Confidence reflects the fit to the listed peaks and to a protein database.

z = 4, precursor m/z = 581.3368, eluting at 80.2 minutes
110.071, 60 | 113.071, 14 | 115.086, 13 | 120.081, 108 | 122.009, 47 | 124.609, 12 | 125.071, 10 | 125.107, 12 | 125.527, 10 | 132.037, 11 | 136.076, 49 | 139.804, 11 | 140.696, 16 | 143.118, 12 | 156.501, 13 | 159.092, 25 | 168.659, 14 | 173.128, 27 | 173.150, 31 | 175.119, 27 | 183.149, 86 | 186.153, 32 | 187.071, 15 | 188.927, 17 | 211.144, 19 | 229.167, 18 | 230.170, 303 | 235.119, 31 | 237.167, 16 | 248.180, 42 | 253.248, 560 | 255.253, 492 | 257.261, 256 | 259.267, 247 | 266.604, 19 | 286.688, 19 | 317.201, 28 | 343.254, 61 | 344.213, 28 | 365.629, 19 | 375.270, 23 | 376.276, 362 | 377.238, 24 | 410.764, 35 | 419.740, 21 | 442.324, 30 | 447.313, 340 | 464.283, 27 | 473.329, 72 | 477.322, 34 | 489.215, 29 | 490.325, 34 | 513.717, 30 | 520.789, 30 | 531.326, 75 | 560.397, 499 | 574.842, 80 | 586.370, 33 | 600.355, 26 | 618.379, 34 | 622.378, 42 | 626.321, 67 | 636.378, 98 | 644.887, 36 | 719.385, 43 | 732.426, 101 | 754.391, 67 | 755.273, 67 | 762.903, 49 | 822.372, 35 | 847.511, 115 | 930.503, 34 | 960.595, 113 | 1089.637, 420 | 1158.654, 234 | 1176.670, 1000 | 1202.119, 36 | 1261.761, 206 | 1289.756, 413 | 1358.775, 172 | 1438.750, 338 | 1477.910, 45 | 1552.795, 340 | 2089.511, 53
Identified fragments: 376.276 (y1 +K[+229.1629]) | 447.313 (y2 +A) | 560.397 (y3 +I) | 847.511 (b3 +[+229.1629]-MK[+229.1629]E) | 960.595 (b4 +L) | 1089.637 (b5 +E) | 1176.670 (b6 +S) | 1289.756 (b7 +L) | 1438.750 (b8 +C[+45.9877]) | 1552.795 (b9 +N) | 1158.654 (b6-18) | 636.378 (b7-18^2) | 1261.761 (a7) | 183.149 (int. PI-28) | 211.144 (int. PI) | 230.170 (intact tag)
Best match: [+229.1629]-MK[+229.1629]ELESLC[+45.9877]NPIIAK[+229.1629]
Match probability: 0.90

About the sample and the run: organism=Lathyrus oleraceus subsp. oleraceus. Sample conditions: material: seed protein isolate. Cleavage enzyme: trypsin. The instrument used was Q Exactive.